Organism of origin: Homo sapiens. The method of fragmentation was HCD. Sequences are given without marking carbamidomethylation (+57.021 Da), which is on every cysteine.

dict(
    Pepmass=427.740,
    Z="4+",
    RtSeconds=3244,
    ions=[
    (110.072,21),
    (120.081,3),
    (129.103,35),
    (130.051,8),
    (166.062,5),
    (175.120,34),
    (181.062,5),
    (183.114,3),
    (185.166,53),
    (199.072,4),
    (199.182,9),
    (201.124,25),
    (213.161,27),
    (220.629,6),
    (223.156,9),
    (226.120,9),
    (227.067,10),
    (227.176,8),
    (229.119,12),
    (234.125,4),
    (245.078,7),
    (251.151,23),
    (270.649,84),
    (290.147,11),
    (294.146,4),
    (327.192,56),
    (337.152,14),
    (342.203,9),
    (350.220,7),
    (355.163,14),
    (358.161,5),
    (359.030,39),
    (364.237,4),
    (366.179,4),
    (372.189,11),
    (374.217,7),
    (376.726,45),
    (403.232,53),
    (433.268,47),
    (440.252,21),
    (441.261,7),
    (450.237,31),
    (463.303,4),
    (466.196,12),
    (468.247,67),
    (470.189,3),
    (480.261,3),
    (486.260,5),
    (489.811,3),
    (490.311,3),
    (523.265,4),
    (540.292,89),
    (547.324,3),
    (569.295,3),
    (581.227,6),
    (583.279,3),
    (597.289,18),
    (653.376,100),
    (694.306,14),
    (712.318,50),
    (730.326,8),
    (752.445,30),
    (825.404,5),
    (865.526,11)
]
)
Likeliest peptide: EDKIEDILVLHLDR (prob. 0.99)
Mods: none
Elemental formula: C75H126N20O25
Theoretical neutral mass: 1706.9203 Da
Share of listed intensity explained: 79%
What each peak is: 110.072 imm(H), 175.120 y1, 185.166 LV-CO internal, 199.182 IL-CO internal, 201.124 DI-CO internal, 213.161 LV internal, 223.156 LH-CO internal, 227.067 b2-H2O, 227.176 IL internal, 229.119 DI internal, 245.078 b2, 251.151 LH internal, 270.649 y4^2, 290.147 y2, 327.192 y5^2, 342.203 DIL internal, 350.220 VLH internal, 355.163 b3-H2O, 358.161 IED internal, 364.237 LHL internal, 366.179 HLD internal, 376.726 y6^2, 403.232 y3, 433.268 y7^2, 463.303 LVLH internal, 468.247 b4-H2O, 486.260 b4, 489.811 y8^2, 490.311 y8^2 13C, 523.265 y4-NH3, 540.292 y4, 547.324 y9^2, 597.289 b5-H2O, 653.376 y5, 712.318 b6-H2O, 730.326 b6, 752.445 y6, 825.404 b7-H2O, 865.526 y7